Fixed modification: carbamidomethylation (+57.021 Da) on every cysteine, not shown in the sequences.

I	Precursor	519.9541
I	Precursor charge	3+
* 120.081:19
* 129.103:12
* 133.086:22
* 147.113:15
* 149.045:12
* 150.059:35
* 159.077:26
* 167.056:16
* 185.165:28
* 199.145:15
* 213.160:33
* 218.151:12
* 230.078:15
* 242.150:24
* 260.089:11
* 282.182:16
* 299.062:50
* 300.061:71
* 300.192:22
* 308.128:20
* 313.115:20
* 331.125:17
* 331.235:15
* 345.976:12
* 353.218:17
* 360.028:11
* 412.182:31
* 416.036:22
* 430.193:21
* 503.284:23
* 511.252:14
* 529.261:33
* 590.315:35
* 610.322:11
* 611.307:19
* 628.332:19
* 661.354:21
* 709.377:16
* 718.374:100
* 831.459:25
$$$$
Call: DNTVVVVLGASGDLAK
Confidence: 99%
Lower-ranked matches: n/a
Molecular formula: C67H116N18O24; Theoretical neutral mass: 1556.8410 Da; Precursor mass error: -0.3 ppm; Cleavages seen: 13 of 15; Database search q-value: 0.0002
Ion assignments: y1+ = 147.113, y2+ = 218.151, y3+ = 331.235, y5+ = 503.284, y6+ = 590.315, y7+ = 661.354, y8+ = 718.374, y9+ = 831.459, b2+ = 230.078, b3+ = 331.125, b4+ = 430.193, b5+ = 529.261, b6+ = 628.332, y1-H2O+ = 129.103, b3-H2O+ = 313.115, b4-H2O+ = 412.182, b5-H2O+ = 511.252, b6-H2O+ = 610.322, b6-NH3+ = 611.307, internal-AS = 159.077, internal-VL-CO = 185.165, internal-VV = 199.145, internal-VL = 213.160, internal-LGA = 242.150, internal-SGD = 260.089, internal-TVV-H2O = 282.182, internal-TVV = 300.192

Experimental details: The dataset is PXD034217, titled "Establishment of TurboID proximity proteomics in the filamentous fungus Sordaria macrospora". The sample comes from Sordaria macrospora. Experimental condition: material: mycelium; medium: Sordaria Westergaard's medium with 50 nM biotin and 40 mg/L arginine; time: 4 days growth; treatment: biotin boost 10 µM, 30 min; extract: biotin affinity purification (Strep-Tactin). The sample was digested using trypsin. Instrument: Q Exactive HF. Fragment peaks have been charge-reduced to 1+ wherever their charge could be determined.